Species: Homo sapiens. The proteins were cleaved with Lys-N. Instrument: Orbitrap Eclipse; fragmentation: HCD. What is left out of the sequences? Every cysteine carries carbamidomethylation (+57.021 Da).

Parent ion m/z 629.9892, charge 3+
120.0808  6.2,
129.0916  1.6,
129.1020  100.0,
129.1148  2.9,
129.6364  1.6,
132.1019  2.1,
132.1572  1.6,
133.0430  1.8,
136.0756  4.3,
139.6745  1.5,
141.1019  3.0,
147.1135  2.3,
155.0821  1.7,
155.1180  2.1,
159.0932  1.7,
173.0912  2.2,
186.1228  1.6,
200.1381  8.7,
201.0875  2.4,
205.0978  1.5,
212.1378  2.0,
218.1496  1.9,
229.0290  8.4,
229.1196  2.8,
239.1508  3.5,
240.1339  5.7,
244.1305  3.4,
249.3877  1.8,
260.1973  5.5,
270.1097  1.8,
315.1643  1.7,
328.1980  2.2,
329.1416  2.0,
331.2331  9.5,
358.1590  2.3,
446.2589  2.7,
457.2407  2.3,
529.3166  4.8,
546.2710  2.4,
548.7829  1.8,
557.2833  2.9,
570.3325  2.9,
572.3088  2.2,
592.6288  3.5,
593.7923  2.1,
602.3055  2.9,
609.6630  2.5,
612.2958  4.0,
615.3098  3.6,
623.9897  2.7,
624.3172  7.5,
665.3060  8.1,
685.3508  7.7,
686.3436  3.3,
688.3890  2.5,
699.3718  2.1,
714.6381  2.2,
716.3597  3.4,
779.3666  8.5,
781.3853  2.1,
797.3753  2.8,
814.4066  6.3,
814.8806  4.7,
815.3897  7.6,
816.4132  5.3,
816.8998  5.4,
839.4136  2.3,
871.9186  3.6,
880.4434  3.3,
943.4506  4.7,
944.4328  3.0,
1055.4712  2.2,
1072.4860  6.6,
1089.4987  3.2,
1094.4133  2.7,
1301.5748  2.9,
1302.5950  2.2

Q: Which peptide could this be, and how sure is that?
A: KQAELDEEEKEIDAKL
Certainty: 0.99

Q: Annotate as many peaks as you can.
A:
120.0808 b2-H2O++
132.1019 y1+
229.1196 b4++
239.1508 b2-H2O+
240.1339 b2-NH3+
260.1973 y2+
315.1643 DAK internal
328.1980 b3+
331.2331 y3+
358.1590 ELD internal
446.2589 y4+
457.2407 b4+
570.3325 b5+
593.7923 y10-NH3++
602.3055 y10++
623.9897 p-H2O+++
624.3172 p-NH3+++
665.3060 b11++
685.3508 b6+
688.3890 y6+
716.3597 y12++
779.3666 b13++
797.3753 b7-NH3+
814.4066 b7+
814.8806 b14++
815.3897 b14++ 13C
816.4132 y14++
871.9186 y15-NH3++
880.4434 y15++
943.4506 b8+
1055.4712 b9-NH3+
1072.4860 b9+

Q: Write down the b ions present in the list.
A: b3, b4, b5, b6, b7, b8, b9, b11, b13 and b14.